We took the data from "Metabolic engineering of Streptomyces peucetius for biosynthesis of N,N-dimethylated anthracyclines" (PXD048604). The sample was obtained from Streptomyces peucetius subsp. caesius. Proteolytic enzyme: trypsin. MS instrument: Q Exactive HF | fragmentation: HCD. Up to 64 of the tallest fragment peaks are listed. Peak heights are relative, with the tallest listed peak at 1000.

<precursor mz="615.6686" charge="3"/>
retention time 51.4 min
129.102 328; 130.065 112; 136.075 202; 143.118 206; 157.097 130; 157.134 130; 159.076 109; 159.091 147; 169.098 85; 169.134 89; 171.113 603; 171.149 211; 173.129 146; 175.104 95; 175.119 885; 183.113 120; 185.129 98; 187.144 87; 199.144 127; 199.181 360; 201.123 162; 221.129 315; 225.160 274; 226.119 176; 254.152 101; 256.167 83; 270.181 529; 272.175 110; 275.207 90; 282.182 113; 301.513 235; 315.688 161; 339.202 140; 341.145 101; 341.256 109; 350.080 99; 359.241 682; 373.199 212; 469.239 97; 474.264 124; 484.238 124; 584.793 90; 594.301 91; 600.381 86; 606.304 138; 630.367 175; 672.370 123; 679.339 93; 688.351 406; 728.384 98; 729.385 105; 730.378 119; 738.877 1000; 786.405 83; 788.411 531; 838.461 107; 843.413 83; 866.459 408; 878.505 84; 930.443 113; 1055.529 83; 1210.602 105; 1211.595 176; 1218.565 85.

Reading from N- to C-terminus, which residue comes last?
Arginine (R)

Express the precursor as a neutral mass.
Taking the proton mass 1.00728 off the m/z and then multiplying by 3 gives 1843.984 Da.

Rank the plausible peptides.
#1 IGVVTFPGTLDDRDALR, 99%

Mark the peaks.
internal GV-CO = 129.102, a(2) = 143.118, internal GV = 157.097, internal AL-CO = 157.134, internal GT = 159.076, b(2) = 171.113, internal VV-CO = 171.149, internal VT-CO = 173.129, y(1) = 175.119, internal VT-H2O = 183.113, internal AL = 185.129, internal VV = 199.144, internal VT = 201.123, internal GVV = 256.167, b(3) = 270.181, y(5)^2 = 315.688, y(3) = 359.241, y(6)^2 = 373.199, y(4) = 474.264, internal PGTLD = 484.238, y(11)-NH3^2 = 606.304, y(5) = 630.367, y(12)^2 = 688.351, y(13)^2 = 738.877, y(14)^2 = 788.411, y(16)^2 = 866.459, y(11)-NH3 = 1211.595

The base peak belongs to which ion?
The m/z 738.877 peak is y(13)^2, meaning the last 13 residues (TFPGTLDDRDALR), charge 2+.

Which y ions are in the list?
y1, y3, y4, y5, y6, y12, y13, y14 and y16.

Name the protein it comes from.
Phosphoribosylformylglycinamidine synthase subunit PurQ (purQ, A0ABY6I7X8), residues 5 to 21.